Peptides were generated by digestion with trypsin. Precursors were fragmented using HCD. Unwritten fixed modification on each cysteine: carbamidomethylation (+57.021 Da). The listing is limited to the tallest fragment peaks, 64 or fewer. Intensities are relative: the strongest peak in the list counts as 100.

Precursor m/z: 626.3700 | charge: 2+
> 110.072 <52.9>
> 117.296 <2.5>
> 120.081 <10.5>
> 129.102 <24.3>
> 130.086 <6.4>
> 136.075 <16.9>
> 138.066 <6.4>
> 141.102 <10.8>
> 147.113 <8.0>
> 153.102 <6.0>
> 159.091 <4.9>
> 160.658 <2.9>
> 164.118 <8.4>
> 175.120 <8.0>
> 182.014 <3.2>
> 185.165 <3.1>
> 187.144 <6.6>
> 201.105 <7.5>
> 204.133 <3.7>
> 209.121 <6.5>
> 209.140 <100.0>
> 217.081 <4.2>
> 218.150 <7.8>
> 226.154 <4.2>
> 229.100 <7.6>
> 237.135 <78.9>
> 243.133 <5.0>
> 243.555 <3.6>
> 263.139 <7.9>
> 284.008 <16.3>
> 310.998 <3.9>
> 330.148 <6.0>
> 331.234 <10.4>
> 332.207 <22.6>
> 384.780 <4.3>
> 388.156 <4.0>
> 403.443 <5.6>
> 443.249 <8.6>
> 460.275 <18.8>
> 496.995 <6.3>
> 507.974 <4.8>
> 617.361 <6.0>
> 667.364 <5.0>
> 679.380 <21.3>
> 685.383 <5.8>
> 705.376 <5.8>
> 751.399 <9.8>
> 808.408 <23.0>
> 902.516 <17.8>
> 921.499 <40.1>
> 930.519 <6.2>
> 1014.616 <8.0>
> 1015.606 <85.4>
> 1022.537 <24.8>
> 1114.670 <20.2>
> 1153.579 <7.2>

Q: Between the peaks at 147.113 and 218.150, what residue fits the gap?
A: The residue matching the gap of 71.037 is alanine (A), residue mass 71.037.

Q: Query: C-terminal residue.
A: The residue is lysine (K).

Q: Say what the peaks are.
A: {"y1 +K": 147.11, "y2 +A": 218.15, "y3 +L": 331.23, "y4 +Q(+0.98)": 460.28, "y8": 902.52, "y9 +L": 1015.61, "y10 +V": 1114.67, "b2 +HV": 237.14, "b6": 679.38, "b8 +IQ(+0.98)": 921.50, "y1-H2O": 129.10, "y1-NH3": 130.09, "y4-NH3": 443.25, "b3-H2O": 332.21, "a2": 209.14, "precursor-H2O 2+": 617.36, "DT internal": 217.08, "IQ(+0.98) internal": 243.13, "Imm-H": 110.07}

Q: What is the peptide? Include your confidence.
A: HVLDTLIQ(+0.98)LAK
Estimated confidence: confident
Alternatives: none in contention

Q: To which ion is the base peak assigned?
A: For m/z 209.140, the assignment is a2: the first 2 residues (HV), charge 1+, minus CO.

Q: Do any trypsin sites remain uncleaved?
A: Zero.

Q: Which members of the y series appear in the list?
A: y1, y2, y3, y4, y8, y9 and y10.

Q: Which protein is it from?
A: E3 ubiquitin-protein ligase HUWE1 (HUWE1, Q7Z6Z7), residues 3335 to 3345.